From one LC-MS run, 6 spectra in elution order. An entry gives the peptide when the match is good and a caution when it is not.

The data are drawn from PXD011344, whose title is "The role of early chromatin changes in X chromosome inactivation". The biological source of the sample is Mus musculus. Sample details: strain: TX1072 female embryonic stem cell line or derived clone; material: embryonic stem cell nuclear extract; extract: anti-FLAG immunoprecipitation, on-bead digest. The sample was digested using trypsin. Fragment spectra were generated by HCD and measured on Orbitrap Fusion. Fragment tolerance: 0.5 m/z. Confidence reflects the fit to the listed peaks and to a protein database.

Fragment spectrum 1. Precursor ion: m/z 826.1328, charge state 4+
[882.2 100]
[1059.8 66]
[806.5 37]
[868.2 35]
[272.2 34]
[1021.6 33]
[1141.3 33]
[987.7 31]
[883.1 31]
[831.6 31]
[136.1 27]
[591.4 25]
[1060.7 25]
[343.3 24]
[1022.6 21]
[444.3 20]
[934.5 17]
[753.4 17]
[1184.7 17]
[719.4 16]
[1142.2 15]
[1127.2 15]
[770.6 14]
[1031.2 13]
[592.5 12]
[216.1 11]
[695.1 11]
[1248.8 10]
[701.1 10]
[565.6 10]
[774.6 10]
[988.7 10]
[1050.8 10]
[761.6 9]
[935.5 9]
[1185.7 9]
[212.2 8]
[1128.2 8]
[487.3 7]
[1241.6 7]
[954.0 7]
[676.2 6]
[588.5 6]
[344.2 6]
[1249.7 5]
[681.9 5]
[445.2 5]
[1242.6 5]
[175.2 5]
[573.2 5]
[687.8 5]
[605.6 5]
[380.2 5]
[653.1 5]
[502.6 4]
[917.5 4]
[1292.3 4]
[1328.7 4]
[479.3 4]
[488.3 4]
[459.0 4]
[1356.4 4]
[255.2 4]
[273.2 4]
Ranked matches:
1) GFRGGYDGYRPSFSNTPNSGYSQSQFTAPR (very strong)
Modifications: none
Precursor error: +1.5 ppm
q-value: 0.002
Order taken from the database: G1-D7, G8-Y9, P11-S14, N15-T16, P17-N18
Interpreted peaks:
b(16)++	882.2
b(20)++	1059.8
y(7)	806.5
y(2)	272.2
y(9)	1021.6
b(21)++	1141.3
b(18)++	987.7
b(15)++ or y(22)+++	831.6
immonium Y	136.1
y(5)	591.4
y(3)	343.3
y(9) M+1	1022.6
y(4)	444.3
y(8)	934.5
b(7)	753.4
y(10) or b(22)++	1184.7
y(6)	719.4
y(14)++	770.6
b(19)++	1031.2
y(5) M+1	592.5
b(23)++	1248.8
b(10)++	565.6
b(14)++	774.6
b(20)-H2O++	1050.8
y(8) M+1	935.5
b(9)++	487.3
y(11)	1241.6
y(4) M+1	445.2
y(11) M+1	1242.6
y(1)	175.2
y(8)-NH3	917.5
b(24)++	1292.3
y(12)	1328.7
b(25)++	1356.4
y(2)-NH3	255.2

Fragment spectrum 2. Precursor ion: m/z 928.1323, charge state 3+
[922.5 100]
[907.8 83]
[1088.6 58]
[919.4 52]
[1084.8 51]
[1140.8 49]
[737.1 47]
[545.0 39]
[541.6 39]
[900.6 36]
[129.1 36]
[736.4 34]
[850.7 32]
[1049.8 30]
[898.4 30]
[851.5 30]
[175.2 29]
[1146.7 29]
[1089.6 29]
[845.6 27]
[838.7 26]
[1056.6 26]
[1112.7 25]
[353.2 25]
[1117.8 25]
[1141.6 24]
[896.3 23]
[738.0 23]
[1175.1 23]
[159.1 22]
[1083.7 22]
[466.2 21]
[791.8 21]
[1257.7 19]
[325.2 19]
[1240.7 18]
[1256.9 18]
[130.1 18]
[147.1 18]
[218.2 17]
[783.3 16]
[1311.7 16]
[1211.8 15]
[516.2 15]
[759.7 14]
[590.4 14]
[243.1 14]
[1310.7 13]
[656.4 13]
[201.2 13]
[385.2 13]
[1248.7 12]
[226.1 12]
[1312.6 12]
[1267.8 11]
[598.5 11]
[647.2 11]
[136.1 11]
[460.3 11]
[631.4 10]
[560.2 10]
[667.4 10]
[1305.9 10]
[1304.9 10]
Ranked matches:
1) LRDTEHSQDLDSALLRLEEEQQR isolated at M+1 (strong)
Modifications: none
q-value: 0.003
Order taken from the database: L1-R2, T4-Q8, S12-L14, L15-R16, L17-E19, E20-Q22
Interpreted peaks:
y(15)++	907.8
b(9)++	541.6
y(12)++	736.4
y(14)++	850.7
y(1)	175.2
y(7)++	466.2
b(14)++	791.8
y(21)++	1256.9
b(11)	1310.7
b(3)	385.2
b(10)++	598.5
y(4)	560.2

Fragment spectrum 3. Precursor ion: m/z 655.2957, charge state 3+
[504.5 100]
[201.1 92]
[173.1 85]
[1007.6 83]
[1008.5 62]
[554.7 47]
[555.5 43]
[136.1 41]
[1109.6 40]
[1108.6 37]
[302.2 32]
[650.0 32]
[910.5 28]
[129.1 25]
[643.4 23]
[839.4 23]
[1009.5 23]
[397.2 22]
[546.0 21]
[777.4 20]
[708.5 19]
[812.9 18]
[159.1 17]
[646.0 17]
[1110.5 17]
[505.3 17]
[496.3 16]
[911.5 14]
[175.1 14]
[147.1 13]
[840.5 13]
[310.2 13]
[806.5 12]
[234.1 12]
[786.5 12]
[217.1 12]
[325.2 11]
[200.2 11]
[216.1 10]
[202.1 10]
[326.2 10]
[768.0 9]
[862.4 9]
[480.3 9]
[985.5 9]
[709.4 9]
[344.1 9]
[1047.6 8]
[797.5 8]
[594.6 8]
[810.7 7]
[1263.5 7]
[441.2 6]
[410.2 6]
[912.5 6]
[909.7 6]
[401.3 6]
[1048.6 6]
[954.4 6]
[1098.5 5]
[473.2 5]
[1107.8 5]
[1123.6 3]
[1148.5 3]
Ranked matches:
1) NTQPIM(+15.99)DTD(-18.01)GSYFVYSK (very weak)
2) NTQPIM(+15.99)DTDGS(-18.01)YFVYSK (very weak)
3) NTQPIM(+15.99)D(-18.01)TDGSYFVYSK (very weak)
4) NTQPIM(+15.99)DT(-18.01)DGSYFVYSK (very weak)
Positional isomers that this scan does not fully resolve.
Interpreted peaks (best match):
immonium Y	136.1
y(1)-H2O	129.1
y(5)	643.4
y(3)	397.2
y(4)	496.3
y(1)	147.1
y(6)	806.5
y(2)	234.1
y(2)-NH3	217.1
b(2)	216.1
b(3)	344.1
y(9)	1047.6
y(11)	1263.5
b(4)	441.2
b(16)++	909.7
y(9) M+1	1048.6
y(10)	1148.5

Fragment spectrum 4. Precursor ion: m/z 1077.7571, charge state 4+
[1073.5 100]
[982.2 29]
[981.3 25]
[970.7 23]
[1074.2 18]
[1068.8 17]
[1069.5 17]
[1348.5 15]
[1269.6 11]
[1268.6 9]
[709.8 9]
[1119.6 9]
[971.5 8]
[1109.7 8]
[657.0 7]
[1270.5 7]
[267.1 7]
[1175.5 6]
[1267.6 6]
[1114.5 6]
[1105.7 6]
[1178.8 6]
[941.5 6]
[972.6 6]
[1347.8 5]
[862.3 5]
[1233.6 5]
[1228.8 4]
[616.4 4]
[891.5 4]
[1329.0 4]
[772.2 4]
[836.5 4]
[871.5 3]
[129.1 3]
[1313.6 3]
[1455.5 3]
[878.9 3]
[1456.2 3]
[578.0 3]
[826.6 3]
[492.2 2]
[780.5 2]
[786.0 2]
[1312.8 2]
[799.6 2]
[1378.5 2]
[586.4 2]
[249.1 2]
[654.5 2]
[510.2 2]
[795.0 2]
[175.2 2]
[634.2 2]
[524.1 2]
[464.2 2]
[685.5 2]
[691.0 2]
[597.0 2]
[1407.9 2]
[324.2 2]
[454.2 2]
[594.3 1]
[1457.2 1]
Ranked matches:
1) EHGGETQNVSDMIPLDKTHSYSPLETQHGAGVFQPESAGR isolated at M+1 (moderate)
2) EHGGETQNVSDMIPLDKTHSYSPLETQ(+0.98)HGAGVFQPESAGR (very weak)
The extra dalton could be deamidation or an isotope peak.
Interpreted peaks (best match):
y(27)+++	970.7
b(12)-NH3	1268.6
y(31)+++	1119.6
y(21)++	1109.7
y(13)++	657.0
b(2)	267.1
y(12)	1175.5
b(12)-H2O	1267.6
y(38)+++	1347.8
y(23)++	1228.8
y(6)	616.4
y(8)	891.5
y(27)++	1455.5
b(11)++	578.0
b(5)-H2O	492.2
y(13)	1312.8
b(2)-H2O	249.1
b(5)	510.2
y(1)	175.2
b(3)	324.2

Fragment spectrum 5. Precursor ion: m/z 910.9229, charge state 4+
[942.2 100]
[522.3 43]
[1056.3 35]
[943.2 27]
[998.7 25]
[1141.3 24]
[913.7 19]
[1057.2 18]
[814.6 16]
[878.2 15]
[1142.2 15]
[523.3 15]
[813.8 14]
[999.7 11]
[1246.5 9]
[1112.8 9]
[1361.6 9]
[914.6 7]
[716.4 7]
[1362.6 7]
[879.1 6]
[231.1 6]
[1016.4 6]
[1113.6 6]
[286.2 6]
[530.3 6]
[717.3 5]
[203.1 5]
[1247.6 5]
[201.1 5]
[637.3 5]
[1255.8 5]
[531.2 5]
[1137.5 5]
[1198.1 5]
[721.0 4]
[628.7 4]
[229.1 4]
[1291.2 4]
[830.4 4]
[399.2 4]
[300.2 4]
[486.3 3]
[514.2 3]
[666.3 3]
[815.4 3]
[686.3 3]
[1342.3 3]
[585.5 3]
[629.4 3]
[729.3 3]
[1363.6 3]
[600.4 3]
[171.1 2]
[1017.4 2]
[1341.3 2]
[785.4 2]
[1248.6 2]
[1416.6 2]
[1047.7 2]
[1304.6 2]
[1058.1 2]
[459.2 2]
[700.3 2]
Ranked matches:
1) TEPMAWNETADLGLDIGAQGEALGYRQDDPSYR isolated at M+1 (weak)
2) TEPMAWNETADLGLDIGAQ(+0.98)GEALGYRQDDPSYR (very weak)
Interpreted peaks (best match):
y(17)++	942.2
y(4)	522.3
y(19)++	1056.3
y(18)++ or b(19)-H2O++	998.7
y(21)++	1141.3
y(16)++	913.7
y(15)++	878.2
y(4) M+1	523.3
y(14)++	813.8
b(11)	1246.5
y(20)++	1112.8
b(6)	716.4
b(2)	231.1
b(5)	530.3
a(2)	203.1
b(11) M+1	1247.6
y(5)	637.3
y(12)++	721.0
b(7)	830.4
a(3)	300.2
y(9)++	600.4
y(25)++	1341.3
y(13)++	785.4
b(13)	1416.6
b(4)	459.2

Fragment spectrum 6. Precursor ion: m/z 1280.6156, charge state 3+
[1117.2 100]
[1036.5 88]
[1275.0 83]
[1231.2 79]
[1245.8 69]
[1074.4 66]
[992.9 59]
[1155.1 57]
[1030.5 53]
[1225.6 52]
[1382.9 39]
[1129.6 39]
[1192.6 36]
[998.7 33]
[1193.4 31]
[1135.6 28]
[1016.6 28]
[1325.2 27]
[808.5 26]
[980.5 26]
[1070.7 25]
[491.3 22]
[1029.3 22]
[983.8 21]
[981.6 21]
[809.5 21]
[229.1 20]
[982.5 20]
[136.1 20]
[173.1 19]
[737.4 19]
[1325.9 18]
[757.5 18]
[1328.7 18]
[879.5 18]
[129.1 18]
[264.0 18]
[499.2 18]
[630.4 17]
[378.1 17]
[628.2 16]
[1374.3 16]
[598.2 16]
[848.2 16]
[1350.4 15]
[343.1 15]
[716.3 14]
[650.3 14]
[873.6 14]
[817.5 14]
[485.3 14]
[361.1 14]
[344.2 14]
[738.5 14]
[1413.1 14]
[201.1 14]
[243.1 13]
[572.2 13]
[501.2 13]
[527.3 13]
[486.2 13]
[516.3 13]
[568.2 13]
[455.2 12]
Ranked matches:
1) SIDDLEEKVAHAKEENLSMHQMLDQTLLELNNM isolated at M+1 (weak)
Interpreted peaks:
b(29)+++	1117.2
b(27)+++	1036.5
b(24)++	1382.9
b(31)+++	1192.6
b(26)+++	998.7
b(23)++	1325.2
b(19)++	1070.7
y(4)	491.3
b(9)	1029.3
a(2)	173.1
y(2)	264.0
y(3)	378.1
b(15)++	848.2
y(6)-NH3	716.3
y(3)-NH3	361.1
b(2)	201.1
a(5)	516.3